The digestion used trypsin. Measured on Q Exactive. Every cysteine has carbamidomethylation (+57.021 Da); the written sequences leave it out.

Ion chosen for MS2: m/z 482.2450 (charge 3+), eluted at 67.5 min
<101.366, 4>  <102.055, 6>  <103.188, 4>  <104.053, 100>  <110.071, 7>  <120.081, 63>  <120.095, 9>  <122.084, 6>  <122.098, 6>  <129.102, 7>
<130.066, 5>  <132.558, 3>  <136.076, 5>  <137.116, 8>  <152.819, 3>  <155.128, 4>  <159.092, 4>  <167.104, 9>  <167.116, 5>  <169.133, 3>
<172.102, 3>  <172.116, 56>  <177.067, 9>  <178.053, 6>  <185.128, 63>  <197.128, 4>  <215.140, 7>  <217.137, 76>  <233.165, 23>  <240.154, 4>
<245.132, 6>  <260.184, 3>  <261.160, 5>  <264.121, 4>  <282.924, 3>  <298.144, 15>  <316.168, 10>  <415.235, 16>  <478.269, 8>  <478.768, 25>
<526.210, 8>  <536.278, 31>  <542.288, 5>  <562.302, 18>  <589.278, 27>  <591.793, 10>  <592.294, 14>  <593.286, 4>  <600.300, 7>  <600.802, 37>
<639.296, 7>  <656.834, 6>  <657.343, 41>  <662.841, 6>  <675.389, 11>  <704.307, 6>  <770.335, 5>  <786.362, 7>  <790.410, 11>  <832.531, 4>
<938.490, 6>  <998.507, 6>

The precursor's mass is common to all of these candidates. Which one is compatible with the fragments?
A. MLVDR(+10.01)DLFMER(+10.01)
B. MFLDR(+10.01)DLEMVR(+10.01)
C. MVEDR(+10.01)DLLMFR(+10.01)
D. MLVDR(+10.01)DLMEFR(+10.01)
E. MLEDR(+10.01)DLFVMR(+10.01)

E fits best. The b and y ions that match come to 4 for A, 4 for B, 2 for C, 4 for D and 12 for E.

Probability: 99%
Peak annotations: 102.055 (Imm-E), 104.053 (Imm-M), 120.081 (Imm-F), 167.116 (y1-H2O), 185.128 (y1), 217.137 (a2), 233.165 (internal LF-CO), 245.132 (b2), 261.160 (internal LF), 316.168 (y2), 415.235 (y3), 478.768 (y7++), 526.210 (internal EDR(+10.01)D), 536.278 (y8++), 562.302 (y4), 591.793 (y9-H2O++), 592.294 (y9-NH3++), 600.802 (y9++), 657.343 (y10++), 675.389 (y5), 770.335 (b6), 790.410 (y6)